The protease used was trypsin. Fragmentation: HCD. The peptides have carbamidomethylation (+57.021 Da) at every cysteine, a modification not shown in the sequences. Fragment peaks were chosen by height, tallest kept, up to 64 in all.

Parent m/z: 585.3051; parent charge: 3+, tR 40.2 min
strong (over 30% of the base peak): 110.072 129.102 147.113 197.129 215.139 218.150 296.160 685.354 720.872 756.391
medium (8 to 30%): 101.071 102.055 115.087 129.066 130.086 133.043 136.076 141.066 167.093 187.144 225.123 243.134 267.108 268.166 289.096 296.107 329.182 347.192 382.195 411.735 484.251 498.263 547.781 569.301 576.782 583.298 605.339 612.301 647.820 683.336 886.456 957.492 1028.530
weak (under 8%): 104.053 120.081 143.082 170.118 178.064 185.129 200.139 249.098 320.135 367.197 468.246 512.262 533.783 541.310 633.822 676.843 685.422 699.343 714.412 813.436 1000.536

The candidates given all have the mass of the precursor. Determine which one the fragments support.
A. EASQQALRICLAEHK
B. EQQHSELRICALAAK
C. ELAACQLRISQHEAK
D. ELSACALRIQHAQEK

Answer: C
Matching b and y ions: 2 for A, 2 for B, 11 for C and 4 for D.

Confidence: 99%
Identified fragments: 147.11 y(1), 218.15 y(2), 347.19 y(3), 484.25 y(4), 699.34 y(6), 541.31 y(9)(2+), 605.34 y(10)(2+), 685.35 y(11)(2+), 720.87 y(12)(2+), 756.39 y(13)(2+), 243.13 b(2), 129.10 y(1)-H2O, 130.09 y(1)-NH3, 200.14 y(2)-H2O, 329.18 y(3)-H2O, 676.84 y(11)-NH3(2+), 225.12 b(2)-H2O, 296.16 b(3)-H2O, 367.20 b(4)-H2O, 102.06 a(1), 215.14 a(2), 115.09 internal-AA-CO, 143.08 internal-AA, 185.13 internal-LA, 249.10 internal-HE-H2O, 267.11 internal-HE, 289.10 internal-CQ, 101.07 imm Q, 110.07 imm H, 133.04 imm C(cam)